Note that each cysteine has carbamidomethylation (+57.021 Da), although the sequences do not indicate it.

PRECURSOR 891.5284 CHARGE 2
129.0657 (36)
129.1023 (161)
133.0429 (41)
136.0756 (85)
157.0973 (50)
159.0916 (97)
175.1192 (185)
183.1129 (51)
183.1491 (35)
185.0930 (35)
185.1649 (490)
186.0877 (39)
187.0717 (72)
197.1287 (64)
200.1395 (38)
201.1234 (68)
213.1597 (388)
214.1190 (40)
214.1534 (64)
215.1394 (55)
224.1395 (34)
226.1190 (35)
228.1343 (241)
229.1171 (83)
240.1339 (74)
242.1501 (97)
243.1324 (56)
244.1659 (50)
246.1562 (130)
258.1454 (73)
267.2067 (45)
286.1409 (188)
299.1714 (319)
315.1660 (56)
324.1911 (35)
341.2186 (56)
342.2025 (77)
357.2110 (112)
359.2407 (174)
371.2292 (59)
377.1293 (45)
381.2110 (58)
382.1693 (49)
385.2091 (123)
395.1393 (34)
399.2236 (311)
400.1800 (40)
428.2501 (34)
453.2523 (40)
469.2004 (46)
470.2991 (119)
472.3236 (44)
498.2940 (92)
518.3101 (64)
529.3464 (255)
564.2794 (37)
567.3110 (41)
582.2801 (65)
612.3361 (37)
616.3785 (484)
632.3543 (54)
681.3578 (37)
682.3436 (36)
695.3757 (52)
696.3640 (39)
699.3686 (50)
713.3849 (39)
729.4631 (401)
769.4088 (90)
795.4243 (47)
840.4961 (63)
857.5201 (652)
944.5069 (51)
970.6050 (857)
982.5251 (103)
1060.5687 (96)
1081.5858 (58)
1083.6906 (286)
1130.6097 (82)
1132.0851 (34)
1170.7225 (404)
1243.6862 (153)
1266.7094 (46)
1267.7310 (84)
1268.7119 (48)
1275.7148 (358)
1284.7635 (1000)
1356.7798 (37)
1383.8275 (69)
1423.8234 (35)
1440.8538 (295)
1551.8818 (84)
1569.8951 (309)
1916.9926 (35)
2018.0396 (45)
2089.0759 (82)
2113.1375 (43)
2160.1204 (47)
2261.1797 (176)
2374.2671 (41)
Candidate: IVEGVNSLLQLSGLLAR
P(correct): 99%
Formula: C79H140N22O24
Calculated mass: 1781.0411 Da
Precursor error: +0.7 ppm
Explained intensity: 71%
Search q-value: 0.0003
Protein match: Replication factor C subunit 2 (NEMVEDRAFT_v1g209082, A7SA25)
Location: 378-394
Species: Nematostella vectensis
Identified fragments:
175.12 y1
246.16 y2
359.24 y3
472.32 y4
529.35 y5
616.38 y6
729.46 y7
857.52 y8
970.61 y9
1083.69 y10
1170.72 y11
1284.76 y12
1383.83 y13
1440.85 y14
1569.90 y15
213.16 b2
342.20 b3
399.22 b4
498.29 b5
612.34 b6
699.37 b7
1423.82 b14
840.50 y8-NH3
1267.73 y12-NH3
1551.88 y15-H2O
324.19 b3-H2O
381.21 b4-H2O
681.36 b7-H2O
682.34 b7-NH3
795.42 b8-NH3
185.16 a2
371.23 a4
470.30 a5
129.10 int GV-CO
157.10 int GV
183.11 int SL-H2O
187.07 int EG
201.12 int SL
214.12 int VN
214.15 int LQ-CO
229.12 int VE
240.13 int LSG-H2O
242.15 int LQ
258.15 int LSG
286.14 int VEG
315.17 int NSL
385.21 int VEGV
400.18 int EGVN
428.25 int NSLL

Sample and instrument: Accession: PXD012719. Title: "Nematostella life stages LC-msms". The sample was taken from Nematostella vectensis. Protease: trypsin. Data acquired on Q Exactive. Fragment m/z values are singly charged equivalents where a charge could be assigned, and as recorded otherwise.